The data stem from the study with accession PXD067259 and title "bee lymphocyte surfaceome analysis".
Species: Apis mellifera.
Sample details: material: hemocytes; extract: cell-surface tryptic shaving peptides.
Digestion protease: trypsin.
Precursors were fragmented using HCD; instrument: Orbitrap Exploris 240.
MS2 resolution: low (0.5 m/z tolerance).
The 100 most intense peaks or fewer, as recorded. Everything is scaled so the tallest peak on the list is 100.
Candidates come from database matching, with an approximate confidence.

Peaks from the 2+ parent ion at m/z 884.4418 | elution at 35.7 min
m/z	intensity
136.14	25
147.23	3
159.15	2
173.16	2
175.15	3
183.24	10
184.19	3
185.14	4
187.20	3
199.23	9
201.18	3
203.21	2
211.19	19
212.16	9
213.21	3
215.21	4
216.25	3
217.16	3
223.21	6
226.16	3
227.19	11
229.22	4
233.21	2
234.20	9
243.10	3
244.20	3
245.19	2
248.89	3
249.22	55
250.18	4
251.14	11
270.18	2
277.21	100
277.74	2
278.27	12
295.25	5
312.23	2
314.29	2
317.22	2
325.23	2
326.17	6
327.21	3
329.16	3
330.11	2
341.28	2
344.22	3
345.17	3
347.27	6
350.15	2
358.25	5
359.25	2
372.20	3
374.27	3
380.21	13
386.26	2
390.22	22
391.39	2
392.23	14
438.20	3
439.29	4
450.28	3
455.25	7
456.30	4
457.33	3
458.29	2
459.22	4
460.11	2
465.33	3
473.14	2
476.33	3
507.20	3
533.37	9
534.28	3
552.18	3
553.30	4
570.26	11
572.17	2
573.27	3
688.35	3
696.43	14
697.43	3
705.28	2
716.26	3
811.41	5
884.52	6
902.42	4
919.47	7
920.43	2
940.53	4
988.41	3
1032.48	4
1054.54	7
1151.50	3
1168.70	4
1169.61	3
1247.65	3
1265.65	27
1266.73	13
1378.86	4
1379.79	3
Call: YLILPNNEDYGEISK (99%)
Modifications: none
Formula: C80H122N18O27
Calculated mass: 1766.8727 Da
Matched intensity: 42%
Backbone bonds with an ion: 8 of 14
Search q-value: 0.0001
From protein: Uncharacterized protein LOC410829 isoform X1 (LOC410829, A0A7M7MWZ2)
Location: 210-224
Protein's organism: Apis mellifera
Precursor neutral mass: 1766.869 Da
Peak labels: 147.23 is y1+; 234.20 is y2+; 249.22 is a2+; 277.21 is b2+; 347.27 is y3+; 372.20 is b3-H2O+; 390.22 is b3+; 391.39 is b3+ M+1; 476.33 is y4+; 533.37 is y5+; 534.28 is y5+ M+1; 696.43 is y6+ or b6-H2O+; 1151.50 is y10-NH3+; 1247.65 is y11-H2O+; 1265.65 is y11+; 1266.73 is y11+ M+1